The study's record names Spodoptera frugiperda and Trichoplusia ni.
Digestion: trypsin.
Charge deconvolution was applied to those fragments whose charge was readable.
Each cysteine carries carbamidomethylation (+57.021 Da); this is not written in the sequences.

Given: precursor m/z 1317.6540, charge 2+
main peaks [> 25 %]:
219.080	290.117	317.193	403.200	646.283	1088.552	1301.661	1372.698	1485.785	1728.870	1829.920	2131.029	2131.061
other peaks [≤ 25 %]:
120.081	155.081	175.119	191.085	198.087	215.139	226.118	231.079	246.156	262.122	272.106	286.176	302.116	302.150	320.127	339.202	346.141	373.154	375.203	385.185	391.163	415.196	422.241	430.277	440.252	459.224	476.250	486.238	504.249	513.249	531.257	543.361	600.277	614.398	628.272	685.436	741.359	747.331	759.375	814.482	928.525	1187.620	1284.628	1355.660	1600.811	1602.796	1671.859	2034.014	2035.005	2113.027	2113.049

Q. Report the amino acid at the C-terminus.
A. It is arginine (R).

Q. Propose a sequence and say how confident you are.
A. M[+15.9949]AALTPGFTGADIANVCNEAALIAAR
Match probability: 99%
Other candidates: nothing close

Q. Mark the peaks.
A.
- 120.081: imm. F
- 155.081: b2-CH4SO
- 175.119: y1
- 191.085: a2
- 215.139: internal LT
- 219.080: b2
- 226.118: b3-CH4SO
- 246.156: y2
- 262.122: a3
- 272.106: b3-H2O
- 286.176: internal ALT
- 290.117: b3
- 302.150: internal PGF
- 317.193: y3
- 339.202: b4-CH4SO
- 375.203: a4
- 403.200: b4
- 430.277: y4
- 440.252: b5-CH4SO
- 476.250: a5
- 486.238: b5-H2O
- 504.249: b5
- 531.257: internal PGFTGA
- 543.361: y5
- 614.398: y6
- 685.436: y7
- 814.482: y8
- 928.525: y9
- 1088.552: y10
- 1187.620: y11
- 1284.628: y12-NH3
- 1301.661: y12
- 1372.698: y13
- 1485.785: y14
- 1600.811: y15
- 1671.859: y16
- 1728.870: y17
- 1829.920: y18
- 2034.014: y20
- 2035.005: y20 isotope
- 2113.049: y21-H2O
- 2131.061: y21

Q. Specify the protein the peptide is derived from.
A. AFG3-like protein 2 (LOC118277864, A0A2H1WV73, Spodoptera frugiperda), residues 480 to 505 (other genes whose proteins hold it: 1).

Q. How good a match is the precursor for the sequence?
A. Calculated m/z 1317.6544 implies an error of -0.3 ppm.

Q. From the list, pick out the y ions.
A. y1, y2, y3, y4, y5, y6, y7, y8, y9, y10, y11, y12, y13, y14, y15, y16, y17, y18, y20 and y21.

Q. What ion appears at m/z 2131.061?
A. Identity of m/z 2131.061: y21 - the last 21 residues (PGFTGADIANVCNEAALIAAR), charge 1+.